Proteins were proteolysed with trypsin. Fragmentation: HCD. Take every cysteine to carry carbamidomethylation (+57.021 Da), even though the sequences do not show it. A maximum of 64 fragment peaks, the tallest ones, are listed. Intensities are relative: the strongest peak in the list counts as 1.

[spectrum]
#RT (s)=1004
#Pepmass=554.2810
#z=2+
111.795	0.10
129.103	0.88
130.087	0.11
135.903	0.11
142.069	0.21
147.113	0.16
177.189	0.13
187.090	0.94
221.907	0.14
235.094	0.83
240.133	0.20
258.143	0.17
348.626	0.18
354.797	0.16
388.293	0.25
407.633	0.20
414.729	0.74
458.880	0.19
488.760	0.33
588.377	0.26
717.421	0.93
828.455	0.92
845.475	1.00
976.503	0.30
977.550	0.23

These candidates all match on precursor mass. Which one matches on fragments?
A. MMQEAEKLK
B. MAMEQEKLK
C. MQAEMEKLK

A, MMQEAEKLK. For the b and y ions, the match counts are 7 for A, 4 for B and 4 for C.

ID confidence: high, 99%
Peak annotations: 129.103 [y1-H2O+], 130.087 [y1-NH3+], 147.113 [y1+], 235.094 [a2+], 388.293 [y3+], 414.729 [y7-NH3++], 488.760 [y8++], 588.377 [y5+], 717.421 [y6+], 828.455 [y7-NH3+], 845.475 [y7+], 976.503 [y8+]